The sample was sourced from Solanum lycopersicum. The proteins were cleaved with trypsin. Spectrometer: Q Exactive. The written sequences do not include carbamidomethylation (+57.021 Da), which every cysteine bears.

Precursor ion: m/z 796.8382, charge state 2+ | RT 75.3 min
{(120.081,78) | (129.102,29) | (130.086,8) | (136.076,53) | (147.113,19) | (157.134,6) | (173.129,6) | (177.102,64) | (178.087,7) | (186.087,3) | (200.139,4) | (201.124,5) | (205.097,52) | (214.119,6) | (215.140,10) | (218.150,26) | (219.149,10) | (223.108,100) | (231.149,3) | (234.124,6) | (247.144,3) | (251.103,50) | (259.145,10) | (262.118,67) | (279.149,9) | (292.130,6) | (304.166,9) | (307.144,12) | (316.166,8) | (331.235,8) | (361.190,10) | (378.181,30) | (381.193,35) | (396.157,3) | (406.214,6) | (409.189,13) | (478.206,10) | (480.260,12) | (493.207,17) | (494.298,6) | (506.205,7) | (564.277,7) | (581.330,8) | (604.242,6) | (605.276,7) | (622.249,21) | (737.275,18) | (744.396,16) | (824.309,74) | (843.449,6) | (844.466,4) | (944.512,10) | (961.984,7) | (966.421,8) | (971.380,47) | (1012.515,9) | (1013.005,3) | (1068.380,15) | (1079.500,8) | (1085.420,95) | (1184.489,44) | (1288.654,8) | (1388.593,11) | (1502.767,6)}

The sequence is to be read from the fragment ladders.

The 2+ precursor ion, m/z 796.8382, has neutral mass 1591.662 Da.

y series | from C-terminus | start H2O + H+ (19.018):
y1 147.113: +128.095 = K
y2 218.150: +71.037 = A
y3 378.181: +160.031 = C(+57.02)
y4 493.207: +115.026 = D
y5 622.249: +129.042 = E
y6 737.275: +115.026 = D
y7 824.309: +87.034 = S
y8 971.380: +147.071 = F
y9 1085.420: +114.040 = N
y10 1184.489: +99.069 = V
Subtracting the last y ion from MH+: 408.18 = a gap of unknown composition

b series, read from the N-terminus, starting from a proton (1.007):
b2 205.097: +204.090 = a gap (could be F + G, in either order)
b3 262.118: +57.021 = G
b4 409.189: +147.071 = F

Partial sequence: [gap 204.090]GFVNFSDEDCAK.

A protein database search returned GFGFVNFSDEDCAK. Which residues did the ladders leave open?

GF accounts for the 204.090 gap (calc. 204.090).
Its calculated mass is 1591.661 Da, and the precursor gives 1591.662.

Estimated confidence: confident
Annotation: y(9) (1085.420), imm. F (120.081), y(7) (824.309), b(3) (262.118), a(2) (177.102), b(2) (205.097), y(8) (971.380), y(10) (1184.489), a(4) (381.193), y(3) (378.181), y(1)-H2O (129.102), y(2) (218.150), y(5) (622.249), y(1) (147.113), y(6) (737.275), y(4) (493.207), b(4) (409.189), internal FVN (361.190), internal FV-CO (219.149), internal GFV (304.166), y(1)-NH3 (130.086), b(6)-NH3 (605.276), a(3) (234.124), internal VN (214.119), y(5)-H2O (604.242), y(2)-NH3 (201.124), y(2)-H2O (200.139), internal FV (247.144)
Likely co-fragmented peptide: SYITGYQASKDDITVYSYLAK/3 at m/z 796.06, with b(2) (251.103), y(3) (331.235), y(4) (494.298), y(5) (581.330), y(6) (744.396), y(8) (944.512), y(13) (1502.767)